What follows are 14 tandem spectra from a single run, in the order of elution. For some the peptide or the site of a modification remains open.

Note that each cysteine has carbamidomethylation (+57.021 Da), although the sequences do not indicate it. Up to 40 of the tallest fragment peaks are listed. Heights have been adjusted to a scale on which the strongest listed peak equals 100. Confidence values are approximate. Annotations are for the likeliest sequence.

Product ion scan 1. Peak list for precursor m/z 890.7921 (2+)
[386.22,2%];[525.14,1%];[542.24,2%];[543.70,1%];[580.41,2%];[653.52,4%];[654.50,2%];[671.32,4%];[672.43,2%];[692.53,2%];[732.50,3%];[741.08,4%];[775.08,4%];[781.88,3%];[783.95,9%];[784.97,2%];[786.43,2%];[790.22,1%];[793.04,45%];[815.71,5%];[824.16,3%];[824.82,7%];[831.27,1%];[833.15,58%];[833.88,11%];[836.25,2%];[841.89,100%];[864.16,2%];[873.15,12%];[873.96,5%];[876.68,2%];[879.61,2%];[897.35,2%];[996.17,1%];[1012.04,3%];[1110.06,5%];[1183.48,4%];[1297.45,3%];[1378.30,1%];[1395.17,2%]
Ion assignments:
y3: 386.22
y4: 542.24
y5: 671.32
y6: 786.43
y9: 1183.48
y13(2+): 833.88
y13-H2O(2+): 824.82
b8-H3PO4: 897.35
b11-H3PO4: 1297.45
precursor-H3PO4(2+): 841.89
y5 isotope: 672.43
Candidate: NSNS[+79.9663]DS[+79.9663]DDDERPNR
Reliability: 0.90
Not ruled out: NS[+79.9663]NSDS[+79.9663]DDDERPNR (0.05)
The fragments leave the site open.
Precursor mass error: -2.1 ppm | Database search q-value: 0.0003 | Protein match: RNA polymerase-associated protein CTR9 homolog (Ctr9, Q62018) | Species: Mus musculus | Residues the ladder does not order: S2-D5, S6-D8, P12-R14

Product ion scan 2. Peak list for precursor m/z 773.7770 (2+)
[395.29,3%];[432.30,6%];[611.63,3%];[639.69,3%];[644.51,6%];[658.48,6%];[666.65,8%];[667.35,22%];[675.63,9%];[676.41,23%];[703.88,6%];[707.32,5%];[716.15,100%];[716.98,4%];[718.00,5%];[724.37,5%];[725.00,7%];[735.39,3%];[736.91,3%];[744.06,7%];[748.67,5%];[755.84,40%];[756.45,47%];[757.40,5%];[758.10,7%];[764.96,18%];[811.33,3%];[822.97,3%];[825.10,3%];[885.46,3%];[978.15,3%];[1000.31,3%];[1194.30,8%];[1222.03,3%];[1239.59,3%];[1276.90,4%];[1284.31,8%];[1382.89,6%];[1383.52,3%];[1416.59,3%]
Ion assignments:
y4: 432.30
y6: 644.51
y7: 811.33
y10: 1194.30
y11(2+): 666.65
b8: 1000.31
b7-H2O: 885.46
b11-NH3: 1284.31
b12-NH3: 1383.52
precursor-H2O(2+): 764.96
Candidate: QSHSES[+79.9663]S[+79.9663]PDGEVK
Reliability: 0.55
Not ruled out: QSHS[+79.9663]ESS[+79.9663]PDGEVK (0.35); QS[+79.9663]HSESS[+79.9663]PDGEVK (0.05)
The fragments leave the site open.
Protein match: Serine/arginine repetitive matrix protein 2 (Srrm2, Q8BTI8) | Species: Mus musculus

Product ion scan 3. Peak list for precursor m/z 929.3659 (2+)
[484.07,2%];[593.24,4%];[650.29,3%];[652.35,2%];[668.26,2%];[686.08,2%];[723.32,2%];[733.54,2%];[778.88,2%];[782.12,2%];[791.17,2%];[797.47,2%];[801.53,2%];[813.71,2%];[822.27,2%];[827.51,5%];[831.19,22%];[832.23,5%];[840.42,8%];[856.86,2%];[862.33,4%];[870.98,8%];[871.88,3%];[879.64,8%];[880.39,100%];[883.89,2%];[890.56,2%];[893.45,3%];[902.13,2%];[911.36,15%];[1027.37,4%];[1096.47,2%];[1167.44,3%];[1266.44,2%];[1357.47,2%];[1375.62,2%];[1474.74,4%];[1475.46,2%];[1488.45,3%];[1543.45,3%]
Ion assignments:
y5: 593.24
y7: 831.19
b5: 668.26
b8: 1027.37
y8-H3PO4: 862.33
b5-H2O: 650.29
b9-H3PO4: 1096.47
b10-H3PO4: 1167.44
b13-H3PO4: 1488.45
precursor-H3PO4(2+): 880.39
y7 isotope: 832.23
Candidate: [-17.0265]-QHYQKETES[+79.9663]APGS[+79.9663]PR
Reliability: 0.98
Not ruled out: none in contention
Precursor mass error: +2.2 ppm | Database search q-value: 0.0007 | Protein match: La-related protein 1 (Larp1, Q6ZQ58) | Species: Mus musculus | Residues the ladder does not order: Q1-K5, E6-E8, S9-A10, P11-R15

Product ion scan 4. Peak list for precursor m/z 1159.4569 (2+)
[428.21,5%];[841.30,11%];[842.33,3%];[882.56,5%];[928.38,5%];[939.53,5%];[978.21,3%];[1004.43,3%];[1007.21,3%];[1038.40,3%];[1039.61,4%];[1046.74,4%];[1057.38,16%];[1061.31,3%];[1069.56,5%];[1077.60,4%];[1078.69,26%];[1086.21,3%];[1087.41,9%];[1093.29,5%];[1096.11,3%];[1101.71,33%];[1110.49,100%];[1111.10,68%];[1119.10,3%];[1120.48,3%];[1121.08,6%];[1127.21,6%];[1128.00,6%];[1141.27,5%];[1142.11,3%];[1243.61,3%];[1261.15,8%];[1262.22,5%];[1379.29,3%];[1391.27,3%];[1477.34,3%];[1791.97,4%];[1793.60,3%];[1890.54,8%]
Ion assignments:
y4: 428.21
y9: 841.30
y10: 928.38
y11: 1057.38
y13: 1243.61
y18(2+): 939.53
y20(2+): 1087.41
b11: 1261.15
b13: 1477.34
b18: 1890.54
y20-H3PO4(2+): 1038.40
b13-H3PO4: 1379.29
y20-H2O(2+) or y20-NH3(2+): 1078.69
precursor-H3PO4(2+): 1110.49
y9 isotope: 842.33
b11 isotope: 1262.22
Candidate: SGS[+79.9663]EDEM[+15.9949]KDADESPGSGDAPLK
Reliability: 0.85
Not ruled out: S[+79.9663]GSEDEM[+15.9949]KDADESPGSGDAPLK (0.05)
The fragments leave the site open.
Precursor mass error: +2.2 ppm | Protein match: Calmegin (Clgn, P52194) | Species: Mus musculus | Residues the ladder does not order: S1-G2, S3-E4, D5-D9, A10-D11, P14-D18, A19-K22

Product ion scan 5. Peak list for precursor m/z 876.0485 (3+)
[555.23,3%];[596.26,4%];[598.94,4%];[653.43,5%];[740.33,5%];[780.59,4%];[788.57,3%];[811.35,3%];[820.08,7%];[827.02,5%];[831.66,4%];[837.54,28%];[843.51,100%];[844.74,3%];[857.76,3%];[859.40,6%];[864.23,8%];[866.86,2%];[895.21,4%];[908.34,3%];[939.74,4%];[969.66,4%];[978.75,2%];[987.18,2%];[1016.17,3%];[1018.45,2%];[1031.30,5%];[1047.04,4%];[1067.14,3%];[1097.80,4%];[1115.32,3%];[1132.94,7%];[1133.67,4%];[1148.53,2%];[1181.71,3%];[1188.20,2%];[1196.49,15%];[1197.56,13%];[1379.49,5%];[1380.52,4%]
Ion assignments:
y6: 596.26
y7: 653.43
y8: 740.33
y9: 811.35
y19(2+): 939.74
y21(2+): 1018.45
y22(2+): 1047.04
y23(2+): 1097.80
y25(2+): 1181.71
b21(2+): 1016.17
b16-H3PO4(2+): 780.59
b18-H3PO4(2+): 859.40
b19-H3PO4(2+): 895.21
b23-H3PO4(2+): 1031.30
precursor-H3PO4(3+): 843.51
Candidate: S[+79.9663]PPATGSAYGSSQKEESAASGGAAYSK
Reliability: 0.98
Not ruled out: none in contention
Precursor mass error: +0.2 ppm | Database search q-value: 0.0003 | Protein match: Thyroid hormone receptor-associated protein 3 (Thrap3, Q569Z6) | Species: Mus musculus | Residues the ladder does not order: S1-P2, P3-A4, S7-A8, Y9-A18, G22-K27

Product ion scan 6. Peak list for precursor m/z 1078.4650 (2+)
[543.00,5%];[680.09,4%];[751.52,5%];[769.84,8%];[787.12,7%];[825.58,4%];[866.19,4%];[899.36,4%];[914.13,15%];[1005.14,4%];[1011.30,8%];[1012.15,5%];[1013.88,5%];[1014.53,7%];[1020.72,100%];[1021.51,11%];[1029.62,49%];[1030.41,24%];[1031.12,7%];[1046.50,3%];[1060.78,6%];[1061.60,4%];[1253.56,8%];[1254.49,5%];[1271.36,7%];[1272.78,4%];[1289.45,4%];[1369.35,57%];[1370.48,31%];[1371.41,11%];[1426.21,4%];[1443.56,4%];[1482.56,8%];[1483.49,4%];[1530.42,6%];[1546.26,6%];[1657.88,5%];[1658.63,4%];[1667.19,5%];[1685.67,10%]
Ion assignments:
y8: 1014.53
y11: 1369.35
y12: 1482.56
y15(2+): 914.13
b7: 787.12
y11-H3PO4: 1271.36
y14-H3PO4: 1657.88
b8-H2O: 866.19
b15-H3PO4: 1685.67
precursor-H3PO4(2+): 1029.62
y11 isotope: 1370.48
y12 isotope: 1483.49
Candidate: ISEASWLPEEHYSSS[+79.9663]PEK
Reliability: 0.70
Not ruled out: ISEASWLPEEHYS[+79.9663]SSPEK (0.15); ISEASWLPEEHYSS[+79.9663]SPEK (0.15)
The fragments leave the site open.
Protein match: DmX-like protein 1 (Dmxl1, Q6PNC0) | Species: Mus musculus

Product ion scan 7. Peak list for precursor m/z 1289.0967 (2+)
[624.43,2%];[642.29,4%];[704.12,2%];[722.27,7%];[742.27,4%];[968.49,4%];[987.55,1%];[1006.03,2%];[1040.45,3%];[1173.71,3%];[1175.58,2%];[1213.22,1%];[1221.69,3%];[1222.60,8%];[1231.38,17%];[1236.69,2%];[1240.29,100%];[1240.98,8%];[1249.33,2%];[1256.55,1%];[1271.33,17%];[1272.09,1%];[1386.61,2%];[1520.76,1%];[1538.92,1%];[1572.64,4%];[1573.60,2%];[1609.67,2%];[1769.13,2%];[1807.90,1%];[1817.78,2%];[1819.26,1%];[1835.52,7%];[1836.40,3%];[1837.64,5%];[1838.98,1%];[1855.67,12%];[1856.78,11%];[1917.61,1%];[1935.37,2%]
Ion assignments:
y8: 742.27
y10: 968.49
y16: 1572.64
y19: 1855.67
b6: 722.27
b11: 1173.71
b15: 1609.67
y14-H2O: 1386.61
y24-H2O(2+): 1236.69
b6-H3PO4: 624.43
b17-H2O: 1817.78
precursor-H3PO4(2+): 1240.29
y16 isotope: 1573.60
y19 isotope: 1856.78
Candidate: SRS[+79.9663]PVDSPVPASMFAPEPSSPGAAR
Reliability: 0.65
Not ruled out: S[+79.9663]RSPVDSPVPASMFAPEPSSPGAAR (0.10); SRSPVDS[+79.9663]PVPASMFAPEPSSPGAAR (0.10)
The fragments leave the site open.
Protein match: GTP-binding protein 1 (Gtpbp1, O08582) | Species: Mus musculus

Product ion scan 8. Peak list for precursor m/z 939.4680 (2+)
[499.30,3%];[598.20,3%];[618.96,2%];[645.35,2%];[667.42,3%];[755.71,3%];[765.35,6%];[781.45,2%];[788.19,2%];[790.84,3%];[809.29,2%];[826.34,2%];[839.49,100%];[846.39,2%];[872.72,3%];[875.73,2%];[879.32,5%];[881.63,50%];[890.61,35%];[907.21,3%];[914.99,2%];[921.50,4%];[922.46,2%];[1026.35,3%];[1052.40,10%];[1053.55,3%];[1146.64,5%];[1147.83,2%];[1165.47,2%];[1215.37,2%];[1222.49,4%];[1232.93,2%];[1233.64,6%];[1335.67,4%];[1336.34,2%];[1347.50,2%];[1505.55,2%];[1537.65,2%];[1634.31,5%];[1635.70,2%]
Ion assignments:
y5: 598.20
y6: 765.35
y9: 1052.40
y10: 1165.47
y11: 1222.49
y12: 1335.67
y15(2+): 846.39
b8: 826.34
b10: 1026.35
b14: 1505.55
y6-H3PO4: 667.42
b8-NH3: 809.29
b9-H2O: 879.32
precursor-H3PO4(2+): 890.61
y9 isotope: 1053.55
Candidate: SVNEILGLAESS[+79.9663]PKEPK
Reliability: 0.95
Not ruled out: none in contention
Precursor mass error: +1.7 ppm | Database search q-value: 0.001 | Protein match: Caspase activity and apoptosis inhibitor 1 (Caap1, Q8VDY9) | Species: Mus musculus | Residues the ladder does not order: S1-V2, N3-I5, A9-E10, P13-K14, E15-K17

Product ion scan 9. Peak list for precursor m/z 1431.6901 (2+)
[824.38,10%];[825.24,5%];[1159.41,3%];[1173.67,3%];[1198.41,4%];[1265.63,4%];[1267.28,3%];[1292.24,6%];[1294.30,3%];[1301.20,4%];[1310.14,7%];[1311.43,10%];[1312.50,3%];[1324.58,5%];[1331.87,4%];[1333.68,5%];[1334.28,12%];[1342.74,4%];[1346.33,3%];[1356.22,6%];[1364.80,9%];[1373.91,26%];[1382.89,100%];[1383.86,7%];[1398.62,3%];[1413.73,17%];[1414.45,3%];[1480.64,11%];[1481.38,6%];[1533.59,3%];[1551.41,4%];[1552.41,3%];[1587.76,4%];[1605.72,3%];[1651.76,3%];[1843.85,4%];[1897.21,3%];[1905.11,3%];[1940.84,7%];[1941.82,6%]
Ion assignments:
y8: 824.38
y11: 1159.41
y14: 1480.64
y23(2+): 1173.67
b12: 1198.41
b13: 1311.43
y15-H2O: 1533.59
b14-H2O: 1364.80
b17-H3PO4: 1605.72
b20-H3PO4: 1940.84
a19: 1843.85
precursor-H3PO4(2+): 1382.89
y8 isotope: 825.24
b13 isotope: 1312.50
b20-H3PO4 isotope: 1941.82
Candidate: KADTTTPTPTAILAPGS[+79.9663]PAS[+79.9663]PPGSLEPK
Reliability: 0.85
Not ruled out: none in contention
Precursor mass error: +5.4 ppm | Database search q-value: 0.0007 | Protein match: Bromodomain-containing protein 2 (Brd2, Q7JJ13) | Species: Mus musculus | Residues the ladder does not order: K1-T5, T6-I12, P15-S17, P18-S20, P21-K28

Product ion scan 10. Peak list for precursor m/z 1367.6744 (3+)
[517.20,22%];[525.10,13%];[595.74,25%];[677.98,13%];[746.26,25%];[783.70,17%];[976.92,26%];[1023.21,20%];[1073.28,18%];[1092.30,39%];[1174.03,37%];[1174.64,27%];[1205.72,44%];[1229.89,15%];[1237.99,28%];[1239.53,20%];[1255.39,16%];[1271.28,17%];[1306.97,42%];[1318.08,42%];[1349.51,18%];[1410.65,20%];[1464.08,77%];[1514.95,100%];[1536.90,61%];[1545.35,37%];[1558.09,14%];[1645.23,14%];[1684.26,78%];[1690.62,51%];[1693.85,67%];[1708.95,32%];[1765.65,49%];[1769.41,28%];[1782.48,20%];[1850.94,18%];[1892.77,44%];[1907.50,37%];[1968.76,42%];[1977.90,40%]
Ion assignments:
y9: 976.92
y11: 1174.64
y24(2+): 1318.08
y28(2+): 1545.35
y30(2+): 1645.23
y31(2+): 1693.85
y33(2+): 1765.65
b29(2+): 1514.95
b36(2+): 1892.77
b38(2+): 1977.90
y14 or b28(2+): 1464.08
Candidate: ALGSLEGSPSLPDQDKADCIEVQVQSSDTPVTQTTEAVK
Reliability: 0.90
Not ruled out: none in contention
Precursor mass error: +6.6 ppm | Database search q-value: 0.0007 | Protein match: A-kinase anchor protein 12 (Akap12, Q9WTQ5) | Species: Mus musculus | Residues the ladder does not order: A1-E6, G7-S8, S10-L11, P12-D15, K16-D28, V31-E36, A37-V38

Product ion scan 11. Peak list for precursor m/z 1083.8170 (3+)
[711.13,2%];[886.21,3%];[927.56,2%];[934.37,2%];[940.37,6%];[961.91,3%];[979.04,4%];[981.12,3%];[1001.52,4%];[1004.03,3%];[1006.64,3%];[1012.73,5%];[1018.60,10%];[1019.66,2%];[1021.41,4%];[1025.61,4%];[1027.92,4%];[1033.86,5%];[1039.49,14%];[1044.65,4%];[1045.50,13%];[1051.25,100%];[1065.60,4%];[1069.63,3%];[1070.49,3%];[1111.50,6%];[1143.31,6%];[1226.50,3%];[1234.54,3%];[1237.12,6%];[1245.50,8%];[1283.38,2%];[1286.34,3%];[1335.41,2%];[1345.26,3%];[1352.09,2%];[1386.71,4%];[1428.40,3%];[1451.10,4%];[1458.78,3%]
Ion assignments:
y9: 1111.50
y10: 1226.50
y17(2+): 981.12
y22(2+): 1245.50
y25(2+): 1428.40
b25(2+): 1458.78
b24-H3PO4(2+): 1352.09
precursor-H3PO4(3+): 1051.25
Candidate: S[+79.9663]LNS[+79.9663]VVTSEPDKHSLLVGDFREDDDTTL
Reliability: 0.35
Not ruled out: S[+79.9663]LNSVVTS[+79.9663]EPDKHSLLVGDFREDDDTTL (0.15); S[+79.9663]LNSVVTSEPDKHS[+79.9663]LLVGDFREDDDTTL (0.10); SLNS[+79.9663]VVTS[+79.9663]EPDKHSLLVGDFREDDDTTL (0.10)
The fragments leave the site open.

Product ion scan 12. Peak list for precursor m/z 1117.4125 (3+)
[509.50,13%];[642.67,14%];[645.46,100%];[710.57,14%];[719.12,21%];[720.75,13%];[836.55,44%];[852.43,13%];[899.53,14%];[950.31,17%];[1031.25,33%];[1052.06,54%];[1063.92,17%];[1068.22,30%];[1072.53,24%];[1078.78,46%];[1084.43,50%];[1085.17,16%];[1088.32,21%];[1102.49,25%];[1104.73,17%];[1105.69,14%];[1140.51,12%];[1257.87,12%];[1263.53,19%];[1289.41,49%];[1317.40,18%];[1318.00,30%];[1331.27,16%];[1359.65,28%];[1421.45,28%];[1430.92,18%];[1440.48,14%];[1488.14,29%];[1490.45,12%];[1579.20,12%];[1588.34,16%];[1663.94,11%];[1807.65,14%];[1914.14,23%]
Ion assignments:
y7: 836.55
y8: 950.31
y11: 1289.41
y11(2+): 645.46
y12(2+): 719.12
y23(2+): 1430.92
b11: 1440.48
b11(2+): 720.75
b16(2+): 1031.25
b20(2+): 1257.87
b26(2+): 1588.34
y22-H3PO4(2+): 1317.40
b23-H3PO4(2+): 1359.65
y18-NH3(2+) or y18-H2O(2+): 1088.32
precursor-H3PO4(3+): 1084.43
Candidate: WTSDEEDKS[+79.9663]S[+79.9663]DDDDEFPELNGPFCAER
Reliability: 0.40
Not ruled out: WTS[+79.9663]DEEDKS[+79.9663]SDDDDEFPELNGPFCAER (0.15); WTS[+79.9663]DEEDKSS[+79.9663]DDDDEFPELNGPFCAER (0.15); WT[+79.9663]SDEEDKS[+79.9663]SDDDDEFPELNGPFCAER (0.10)
The fragments leave the site open.

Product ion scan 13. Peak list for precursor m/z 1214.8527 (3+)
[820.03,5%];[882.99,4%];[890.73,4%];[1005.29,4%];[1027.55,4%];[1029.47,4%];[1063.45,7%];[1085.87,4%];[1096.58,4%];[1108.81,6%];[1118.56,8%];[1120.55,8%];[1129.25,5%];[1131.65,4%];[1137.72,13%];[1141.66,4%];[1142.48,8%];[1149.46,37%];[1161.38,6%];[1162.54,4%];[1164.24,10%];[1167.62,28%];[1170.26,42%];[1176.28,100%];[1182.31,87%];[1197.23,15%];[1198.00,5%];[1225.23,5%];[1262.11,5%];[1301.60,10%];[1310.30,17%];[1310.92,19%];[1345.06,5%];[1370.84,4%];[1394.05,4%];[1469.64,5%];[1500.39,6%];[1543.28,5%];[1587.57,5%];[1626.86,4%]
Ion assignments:
y18(2+): 1027.55
y22(2+): 1262.11
y23(2+): 1310.92
y24(2+): 1394.05
y27(2+): 1543.28
y28(2+): 1626.86
y11-H2O: 1167.62
y23-H2O(2+): 1301.60
y24-H3PO4(2+): 1345.06
b9-H2O: 1005.29
y29(3+) or b29(3+): 1118.56
y19(2+) or b10: 1120.55
precursor-H3PO4(3+): 1182.31
Candidate: TTSTS[+79.9663]NPSS[+79.9663]PAPDWYKDFVTDTDAEVLEHSGK
Reliability: 0.15
Not ruled out: TTS[+79.9663]TSNPSS[+79.9663]PAPDWYKDFVTDTDAEVLEHSGK (0.15); T[+79.9663]TSTSNPSS[+79.9663]PAPDWYKDFVTDTDAEVLEHSGK (0.05); TT[+79.9663]STSNPSS[+79.9663]PAPDWYKDFVTDTDAEVLEHSGK (0.05)
The fragments leave the site open.

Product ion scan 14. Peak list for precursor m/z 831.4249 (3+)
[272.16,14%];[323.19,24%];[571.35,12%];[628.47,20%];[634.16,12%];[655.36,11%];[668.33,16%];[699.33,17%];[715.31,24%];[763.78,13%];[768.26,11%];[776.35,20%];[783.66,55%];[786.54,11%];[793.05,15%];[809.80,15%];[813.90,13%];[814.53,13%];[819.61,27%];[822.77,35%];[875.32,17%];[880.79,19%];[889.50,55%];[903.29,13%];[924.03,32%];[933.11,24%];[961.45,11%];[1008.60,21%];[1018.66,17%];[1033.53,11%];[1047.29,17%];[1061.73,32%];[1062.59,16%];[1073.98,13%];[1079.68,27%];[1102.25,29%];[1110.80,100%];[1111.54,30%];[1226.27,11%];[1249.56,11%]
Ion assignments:
y2: 272.16
y5: 571.35
y6: 628.47
y7: 715.31
y12(2+): 634.16
b14(2+): 783.66
b16(2+): 889.50
b17(2+): 933.11
b18(2+): 961.45
b19(2+): 1018.66
b20(2+): 1047.29
b21(2+): 1111.54
b7-H2O: 768.26
b17-H2O(2+): 924.03
b21-H2O(2+): 1102.25
Candidate: KTAS[+79.9663]FGNILDVPEIVISGNGQPR
Reliability: 0.60
Not ruled out: KT[+79.9663]ASFGNILDVPEIVISGNGQPR (0.30)
The fragments leave the site open.
Protein match: Mitogen-activated protein kinase kinase kinase 7 (Map3k7, Q923A8) | Species: Mus musculus

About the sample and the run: The sample comes from Mus musculus. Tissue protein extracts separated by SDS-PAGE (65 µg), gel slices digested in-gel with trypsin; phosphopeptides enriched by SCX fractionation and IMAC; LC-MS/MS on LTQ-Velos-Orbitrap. Sample conditions: run type: fraction series; material: testis; extract: phosphopeptides, SCX-IMAC enrichment; fraction: 7. Proteolytic enzyme: trypsin. Peptide fragmentation: CID. Expect fragment mass errors of up to 0.5 m/z.